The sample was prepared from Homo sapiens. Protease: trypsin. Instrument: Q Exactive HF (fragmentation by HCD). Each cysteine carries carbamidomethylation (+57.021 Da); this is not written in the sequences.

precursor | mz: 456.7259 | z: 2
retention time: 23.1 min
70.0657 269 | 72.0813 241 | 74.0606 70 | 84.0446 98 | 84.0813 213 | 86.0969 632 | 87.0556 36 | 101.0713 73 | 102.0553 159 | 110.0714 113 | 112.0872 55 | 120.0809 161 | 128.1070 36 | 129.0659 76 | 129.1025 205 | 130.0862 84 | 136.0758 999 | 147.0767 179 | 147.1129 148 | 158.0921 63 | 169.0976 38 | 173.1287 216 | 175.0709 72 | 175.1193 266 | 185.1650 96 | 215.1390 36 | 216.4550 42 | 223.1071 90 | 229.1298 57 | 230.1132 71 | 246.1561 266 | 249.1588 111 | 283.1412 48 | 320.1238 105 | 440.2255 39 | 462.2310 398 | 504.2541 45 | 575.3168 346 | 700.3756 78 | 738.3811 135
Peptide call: SSYLSEAR (confident, 99%)
Mods: none
Elemental formula: C38H61N11O15
Calculated monoisotopic mass: 911.4349 Da
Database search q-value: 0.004
Protein's organism: Homo sapiens
Neutral mass: 911.437 Da
Order not shown by the fragments: S5-E6
What each peak is: 175.1193 y1, 246.1561 y2, 462.2310 y4, 575.3168 y5, 738.3811 y6, 175.0709 b2, 158.0921 y1-NH3, 229.1298 y2-NH3, 223.1071 y4-NH3²⁺, 320.1238 b3-H2O, 147.0767 a2, 84.0446 Imm-E-H2O, 86.0969 Imm-L/I, 102.0553 Imm-E, 112.0872 Imm-R-NH3, 136.0758 Imm-Y